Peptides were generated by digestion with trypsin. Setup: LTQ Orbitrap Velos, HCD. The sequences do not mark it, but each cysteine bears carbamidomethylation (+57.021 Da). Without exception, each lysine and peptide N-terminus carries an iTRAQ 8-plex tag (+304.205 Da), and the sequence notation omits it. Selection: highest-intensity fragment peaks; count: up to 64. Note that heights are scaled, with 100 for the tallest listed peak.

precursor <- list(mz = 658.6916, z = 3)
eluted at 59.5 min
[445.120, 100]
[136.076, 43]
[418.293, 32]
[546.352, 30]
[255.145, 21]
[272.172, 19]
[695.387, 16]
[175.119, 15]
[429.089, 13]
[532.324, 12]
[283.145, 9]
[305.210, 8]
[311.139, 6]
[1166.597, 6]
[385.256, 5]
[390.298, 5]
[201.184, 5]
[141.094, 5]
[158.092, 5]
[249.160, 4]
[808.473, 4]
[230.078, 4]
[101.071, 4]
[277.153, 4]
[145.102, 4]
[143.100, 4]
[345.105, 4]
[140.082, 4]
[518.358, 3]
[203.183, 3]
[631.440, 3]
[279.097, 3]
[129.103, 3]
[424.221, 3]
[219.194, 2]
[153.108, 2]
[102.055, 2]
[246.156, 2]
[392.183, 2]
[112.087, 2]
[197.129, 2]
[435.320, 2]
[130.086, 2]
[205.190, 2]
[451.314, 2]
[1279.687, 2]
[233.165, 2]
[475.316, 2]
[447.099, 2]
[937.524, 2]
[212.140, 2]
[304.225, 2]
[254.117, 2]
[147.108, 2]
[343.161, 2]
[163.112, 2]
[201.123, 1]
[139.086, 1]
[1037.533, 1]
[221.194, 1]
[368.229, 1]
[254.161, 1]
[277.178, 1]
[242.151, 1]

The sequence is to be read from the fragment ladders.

The precursor's neutral mass is 1973.053 Da, given m/z 658.6916 and charge 3+.

y ions, from the C-terminus, starting at water plus a proton (19.018):
y1 175.119: +156.101 = R
y2 272.172: +97.053 = P
y3 385.256: +113.084 = L/I
y4 532.324: +147.068 = F
y5 695.387: +163.063 = Y
y6 808.473: +113.086 = L/I
y8 1037.533: +229.060 = possibly D + N (order not shown)
How far from the last y ion to MH+? 936.53 = residues not identified by this step

Reading from the N-terminal end, the b series starts at a proton (1.007):
b1 418.293: +417.286 = L/I with the terminal +304.21
b2 546.352: +128.059 = Q
b? 937.524: +391.172 = residues not identified by this step
b? 1166.597: +229.073 = possibly D + N (order not shown)
b? 1279.687: +113.090 = L/I

From these steps alone: LQ<gap 391.172><gap 229.073>LYFLPR. L is written for L/I.

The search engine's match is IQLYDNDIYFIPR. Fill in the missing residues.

- LYD: calculated 391.174, observed 391.172
- ND: calculated 229.070, observed 229.073
Total: 1973.057 Da calculated, 1973.053 Da from the precursor.

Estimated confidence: 0.99
Marked peaks: 101.071 is Imm-Q; 112.087 is Imm-R-17; 136.076 is Imm-Y; 158.092 is y1-17; 175.119 is y1; 230.078 is internal-DN; 242.151 is internal-QL; 249.160 is internal-LY-28; 254.161 is y2-18; 255.145 is y2-17; 272.172 is y2; 277.153 is internal-LY; 279.097 is internal-YD; 283.145 is internal-YF-28; 305.210 is intact tag; 311.139 is internal-YF; 343.161 is internal-NDI; 345.105 is internal-DND; 368.229 is y3-17; 385.256 is y3; 390.298 is a1; 392.183 is internal-LYD; 418.293 is b1; 424.221 is internal-IYF; 518.358 is a2; 532.324 is y4; 546.352 is b2; 631.440 is a3; 695.387 is y5; 808.473 is y6; 937.524 is b5; 1037.533 is y8; 1166.597 is b7; 1279.687 is b8